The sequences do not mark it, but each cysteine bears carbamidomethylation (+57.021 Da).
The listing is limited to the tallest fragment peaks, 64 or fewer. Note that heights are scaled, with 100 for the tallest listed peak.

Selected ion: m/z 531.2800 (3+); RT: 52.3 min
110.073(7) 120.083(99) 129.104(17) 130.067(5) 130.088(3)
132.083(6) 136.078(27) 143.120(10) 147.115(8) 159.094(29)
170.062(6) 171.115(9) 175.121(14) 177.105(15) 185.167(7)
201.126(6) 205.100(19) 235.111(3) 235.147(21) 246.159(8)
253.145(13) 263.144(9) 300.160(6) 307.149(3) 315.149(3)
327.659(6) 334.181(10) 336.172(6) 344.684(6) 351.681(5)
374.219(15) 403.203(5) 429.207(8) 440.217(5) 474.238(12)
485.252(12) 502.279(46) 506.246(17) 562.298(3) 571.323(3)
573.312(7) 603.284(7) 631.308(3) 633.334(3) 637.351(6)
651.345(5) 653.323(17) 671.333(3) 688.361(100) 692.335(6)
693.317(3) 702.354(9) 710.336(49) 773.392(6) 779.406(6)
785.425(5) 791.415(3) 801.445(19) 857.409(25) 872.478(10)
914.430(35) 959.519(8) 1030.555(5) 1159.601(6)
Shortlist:
1) VYAVEASAIWQQAR (prob. 0.99)
Elemental formula: C72H110N20O21
Share of listed intensity explained: 47%
From protein: Protein arginine N-methyltransferase 6 (PRMT6, Q96LA8)
Precursor neutral mass: 1590.818 Da
Order not fixed by the main ion series: V1-Y2
Peak labels: 136.08 -> immonium Y, 143.12 -> int(AV-CO), 159.09 -> immonium W, 171.12 -> int(AV), 175.12 -> y1, 235.11 -> int(YA), 235.15 -> a2, 246.16 -> y2, 263.14 -> b2, 300.16 -> int(AVE), 315.15 -> int(WQ), 334.18 -> b3, 336.17 -> y5-NH3^2+, 344.68 -> y5^2+, 374.22 -> y3, 485.25 -> y4-NH3, 502.28 -> y4, 562.30 -> b5, 633.33 -> b6, 671.33 -> y5-NH3, 688.36 -> y5, 702.35 -> b7-H2O, 773.39 -> b8-H2O, 801.45 -> y6, 872.48 -> y7, 959.52 -> y8, 1030.56 -> y9, 1159.60 -> y10

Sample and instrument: The analysed material came from Homo sapiens. The digestion used trypsin. Fragmentation by HCD.